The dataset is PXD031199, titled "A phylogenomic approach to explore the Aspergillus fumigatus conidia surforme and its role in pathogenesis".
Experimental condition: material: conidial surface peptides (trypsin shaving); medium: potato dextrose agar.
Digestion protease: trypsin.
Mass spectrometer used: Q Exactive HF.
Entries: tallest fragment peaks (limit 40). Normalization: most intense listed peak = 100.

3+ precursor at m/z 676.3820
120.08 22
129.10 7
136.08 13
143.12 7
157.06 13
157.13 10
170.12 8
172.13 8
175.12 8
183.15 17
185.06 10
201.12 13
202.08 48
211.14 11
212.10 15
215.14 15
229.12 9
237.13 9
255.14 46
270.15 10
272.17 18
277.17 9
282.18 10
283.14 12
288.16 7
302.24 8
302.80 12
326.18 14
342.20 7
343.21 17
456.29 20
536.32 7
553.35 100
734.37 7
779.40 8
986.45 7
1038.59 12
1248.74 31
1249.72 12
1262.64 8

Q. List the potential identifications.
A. SNIDIVHPISGELVPLAPR [near certain]

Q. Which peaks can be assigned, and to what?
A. 175.12 y1, 183.15 int(PI-CO), 185.06 b2-NH3, 201.12 int(IS), 202.08 b2, 211.14 int(PI), 229.12 int(ID), 237.13 int(VH), 255.14 y2-NH3, 272.17 y2, 277.17 y5(2+), 282.18 int(PLA), 326.18 y3-NH3, 342.20 int(IDI), 343.21 y3, 456.29 y4, 536.32 y5-NH3, 553.35 y5, 779.40 b7, 1038.59 y10, 1248.74 y12, 1262.64 b12

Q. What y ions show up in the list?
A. y1, y2, y3, y4, y5, y10 and y12.

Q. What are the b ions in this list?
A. b2, b7 and b12.